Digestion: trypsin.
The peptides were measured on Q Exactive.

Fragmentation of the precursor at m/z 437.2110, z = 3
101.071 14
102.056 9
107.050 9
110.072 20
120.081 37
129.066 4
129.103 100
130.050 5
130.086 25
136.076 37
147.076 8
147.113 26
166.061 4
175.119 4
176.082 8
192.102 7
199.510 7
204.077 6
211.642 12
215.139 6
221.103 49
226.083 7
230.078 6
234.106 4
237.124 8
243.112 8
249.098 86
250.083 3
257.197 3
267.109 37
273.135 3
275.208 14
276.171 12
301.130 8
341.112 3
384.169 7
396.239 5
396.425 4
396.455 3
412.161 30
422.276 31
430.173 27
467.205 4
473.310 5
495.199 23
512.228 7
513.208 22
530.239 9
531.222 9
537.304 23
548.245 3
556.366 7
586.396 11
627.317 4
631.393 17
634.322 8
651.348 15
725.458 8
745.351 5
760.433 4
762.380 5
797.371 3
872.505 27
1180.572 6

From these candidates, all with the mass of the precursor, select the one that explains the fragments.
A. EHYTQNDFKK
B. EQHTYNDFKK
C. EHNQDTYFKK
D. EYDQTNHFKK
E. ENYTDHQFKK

EHYTQNDFKK, option A. b and y ions matched to peaks: 10 for A, 7 for B, 6 for C, 5 for D and 5 for E.

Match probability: 99%
Peak assignments: {"147.113": "y1", "275.208": "y2", "422.276": "y3", "211.642": "y3²⁺", "537.304": "y4", "651.348": "y5", "1180.572": "y9", "267.109": "b2", "430.173": "b3", "531.222": "b4", "129.103": "y1-H2O", "130.086": "y1-NH3", "257.197": "y2-H2O", "634.322": "y5-NH3", "762.380": "y6-NH3", "249.098": "b2-H2O", "412.161": "b3-H2O", "513.208": "b4-H2O", "102.056": "a1", "230.078": "internal ND", "273.135": "internal HY-CO", "276.171": "internal FK", "301.130": "internal HY", "530.239": "internal HYTQ", "101.071": "imm(Q)", "110.072": "imm(H)", "120.081": "imm(F)", "136.076": "imm(Y)"}